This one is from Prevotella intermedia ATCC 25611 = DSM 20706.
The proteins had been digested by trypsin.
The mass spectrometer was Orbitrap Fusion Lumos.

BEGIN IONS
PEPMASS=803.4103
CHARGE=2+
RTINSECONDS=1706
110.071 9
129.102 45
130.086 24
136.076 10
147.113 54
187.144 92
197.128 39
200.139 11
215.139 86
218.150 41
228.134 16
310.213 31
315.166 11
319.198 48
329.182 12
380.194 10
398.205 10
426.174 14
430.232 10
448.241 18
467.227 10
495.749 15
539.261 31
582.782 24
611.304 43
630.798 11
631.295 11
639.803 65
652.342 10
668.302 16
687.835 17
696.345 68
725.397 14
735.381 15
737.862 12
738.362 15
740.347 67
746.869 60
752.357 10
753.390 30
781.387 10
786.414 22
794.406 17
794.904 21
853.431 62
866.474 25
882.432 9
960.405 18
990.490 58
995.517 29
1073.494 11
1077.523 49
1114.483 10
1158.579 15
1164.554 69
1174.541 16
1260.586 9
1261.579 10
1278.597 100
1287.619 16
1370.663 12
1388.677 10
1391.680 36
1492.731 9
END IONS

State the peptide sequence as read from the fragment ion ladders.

The precursor's neutral mass is 1604.806 Da, given m/z 803.4103 and charge 2+.

The y ions, taken from the C-terminus, build up from water plus a proton (19.018):
y1 147.113: +128.095 = K
y2 218.150: +71.037 = A
y3 319.198: +101.048 = T
y4 448.241: +129.043 = E
y5 611.304: +163.063 = Y
y6 740.347: +129.043 = E
y7 853.431: +113.084 = L/I
y8 990.490: +137.059 = H
y9 1077.523: +87.033 = S
y10 1164.554: +87.031 = S
y11 1278.597: +114.043 = N
y12 1391.680: +113.083 = L/I
y13 1492.731: +101.051 = T
From the final y ion to the whole peptide (MH+): 113.08 = L/I

b fragments, read from the N-terminus, starting with one proton (1.007):
b2 215.139: +214.132 = maybe L/I + T; order not shown
b ion 753.390: +538.251 = residues left unassigned
b ion 866.474: +113.084 = L/I
b ion 995.517: +129.043 = E
b ion 1158.579: +163.062 = Y
b ion 1287.619: +129.040 = E
b ion 1388.677: +101.058 = T
Last b -> MH+ - H2O (whole peptide): 199.13 = maybe A + K; order not shown

Matched peptide: ITINSSHIEYETAK. Calculated mass: 1604.805 Da. The masses do not tell L from I, so that choice is not read from the ladders.

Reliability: 0.99
Ions assigned: Imm-H (110.071); y1-18 (129.102); y1-17 (130.086); Imm-Y (136.076); y1 (147.113); a2 (187.144); b2-18 (197.128); y2-18 (200.139); b2 (215.139); y2 (218.150); internal IN (228.134); b3-18 (310.213); internal INS (315.166); y3 (319.198); internal TIN (329.182); internal HIE (380.194); internal NSSH (426.174); y4-18 (430.232); y4 (448.241); internal SHIE (467.227); y8^2 (495.749); y9^2 (539.261); y10^2 (582.782); y5 (611.304); y11-18^2 (630.798); y11-17^2 (631.295); y11^2 (639.803); y12-17^2 (687.835); y12^2 (696.345); a7 (725.397); b7-18 (735.381); y13-18^2 (737.862); y13-17^2 (738.362); y6 (740.347); y13^2 (746.869); b7 (753.390); prec-18^2 (794.406); prec-17^2 (794.904); y7 (853.431); b8 (866.474); y8 (990.490); b9 (995.517); y9 (1077.523); b10 (1158.579); y10 (1164.554); y11-18 (1260.586); y11-17 (1261.579); y11 (1278.597); b11 (1287.619); b12-18 (1370.663); b12 (1388.677); y12 (1391.680); y13 (1492.731)